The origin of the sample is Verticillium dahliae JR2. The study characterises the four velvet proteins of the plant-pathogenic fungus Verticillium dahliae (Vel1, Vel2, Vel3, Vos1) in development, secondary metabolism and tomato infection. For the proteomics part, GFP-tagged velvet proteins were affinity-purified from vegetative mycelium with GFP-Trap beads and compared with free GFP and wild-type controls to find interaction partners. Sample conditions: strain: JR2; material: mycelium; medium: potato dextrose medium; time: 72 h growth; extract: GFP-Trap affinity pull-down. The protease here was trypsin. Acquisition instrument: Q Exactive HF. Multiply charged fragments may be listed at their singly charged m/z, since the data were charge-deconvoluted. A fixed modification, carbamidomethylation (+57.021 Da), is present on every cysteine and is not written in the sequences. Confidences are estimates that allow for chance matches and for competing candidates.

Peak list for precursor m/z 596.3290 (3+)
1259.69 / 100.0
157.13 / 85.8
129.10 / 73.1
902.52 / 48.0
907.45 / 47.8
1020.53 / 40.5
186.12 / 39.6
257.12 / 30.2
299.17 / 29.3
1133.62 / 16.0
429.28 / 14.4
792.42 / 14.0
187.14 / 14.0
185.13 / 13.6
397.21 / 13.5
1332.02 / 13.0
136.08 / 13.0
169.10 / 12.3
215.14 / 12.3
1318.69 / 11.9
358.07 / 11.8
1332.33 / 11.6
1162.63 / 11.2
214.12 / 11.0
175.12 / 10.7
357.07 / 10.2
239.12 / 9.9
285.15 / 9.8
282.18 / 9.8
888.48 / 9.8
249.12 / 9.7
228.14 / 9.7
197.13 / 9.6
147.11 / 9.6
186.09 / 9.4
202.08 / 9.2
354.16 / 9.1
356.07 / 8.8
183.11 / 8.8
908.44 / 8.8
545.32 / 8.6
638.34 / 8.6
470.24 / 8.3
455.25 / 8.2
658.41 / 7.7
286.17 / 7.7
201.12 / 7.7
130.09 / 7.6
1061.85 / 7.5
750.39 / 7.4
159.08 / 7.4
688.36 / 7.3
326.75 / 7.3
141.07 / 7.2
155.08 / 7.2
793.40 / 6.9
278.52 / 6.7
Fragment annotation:
m/z 147.11: y1+
m/z 429.28: y4+
m/z 792.42: y7+
m/z 907.45: y8+
m/z 1020.53: y9+
m/z 1133.62: y10+
m/z 1318.69: y12+
m/z 185.13: b2+
m/z 299.17: b3+
m/z 129.10: y1-H2O+
m/z 130.09: y1-NH3+
m/z 793.40: y15-NH3++
m/z 157.13: a2+
m/z 257.12: ANA internal
m/z 285.15: NVA internal
Peptide call: ALNVANAIIDTFDKGPK (very strong, 99%)
Bond coverage: 9 of 16 | Residues whose order the peaks leave open: A1-L2, V4-A5, N6-A7, T11-D13, K14-P16